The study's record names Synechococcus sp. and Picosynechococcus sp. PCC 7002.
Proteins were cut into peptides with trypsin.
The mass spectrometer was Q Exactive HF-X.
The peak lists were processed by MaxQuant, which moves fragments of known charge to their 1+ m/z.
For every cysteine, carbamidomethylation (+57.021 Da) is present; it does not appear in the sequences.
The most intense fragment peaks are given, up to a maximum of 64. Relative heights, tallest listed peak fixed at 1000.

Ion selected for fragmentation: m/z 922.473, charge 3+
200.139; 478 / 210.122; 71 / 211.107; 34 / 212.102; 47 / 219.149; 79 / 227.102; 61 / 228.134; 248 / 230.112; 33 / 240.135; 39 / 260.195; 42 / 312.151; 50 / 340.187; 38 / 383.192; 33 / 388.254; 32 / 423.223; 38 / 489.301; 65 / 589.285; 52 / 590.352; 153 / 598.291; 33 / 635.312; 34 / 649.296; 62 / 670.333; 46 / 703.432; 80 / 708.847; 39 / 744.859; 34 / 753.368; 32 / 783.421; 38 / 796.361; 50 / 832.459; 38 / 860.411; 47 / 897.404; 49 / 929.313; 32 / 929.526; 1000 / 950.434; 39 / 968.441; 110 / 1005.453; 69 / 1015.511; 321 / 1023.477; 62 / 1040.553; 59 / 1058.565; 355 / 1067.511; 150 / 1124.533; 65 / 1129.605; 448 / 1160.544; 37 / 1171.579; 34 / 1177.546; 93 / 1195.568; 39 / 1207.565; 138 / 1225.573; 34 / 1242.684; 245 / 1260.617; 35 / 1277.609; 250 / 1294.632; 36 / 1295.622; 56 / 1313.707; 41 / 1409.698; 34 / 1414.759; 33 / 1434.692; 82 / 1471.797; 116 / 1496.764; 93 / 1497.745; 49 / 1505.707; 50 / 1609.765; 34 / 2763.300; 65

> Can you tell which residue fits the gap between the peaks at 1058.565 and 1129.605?
The two peaks differ by 71.040; this matches alanine (A), residue mass 71.037.

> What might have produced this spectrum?
QVPVDEHAFTAVGTALAEPEITTQLK (prob. 0.90)

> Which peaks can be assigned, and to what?
a2 200.139 | b2-H2O 210.122 | b2-NH3 211.107 | TQ-H2O internal 212.102 | EP internal 227.102 | b2 228.134 | TQ internal 230.112 | y2 260.195 | PVD internal 312.151 | PEI internal 340.187 | y3 388.254 | y4 489.301 | b11-H2O++ 589.285 | y5 590.352 | b11++ 598.291 | PVDEHA internal 649.296 | PEITTQ internal 670.333 | y6 703.432 | b15-H2O++ 753.368 | y8 929.526 | b9 1023.477 | y9-H2O 1040.553 | y9 1058.565 | b10 1124.533 | y10 1129.605 | y22++ 1171.579 | b11-H2O 1177.546 | b11 1195.568 | y11 1242.684 | b12-NH3 1277.609 | b12 1294.632 | y12 1313.707 | y13 1414.759 | b14-H2O 1434.692 | y14 1471.797

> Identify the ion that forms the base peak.
It is y8 at m/z 929.526: the last 8 residues (PEITTQLK), charge 1+.

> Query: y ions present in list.
y2, y3, y4, y5, y6, y8, y9, y10, y11, y12, y13, y14 and y22.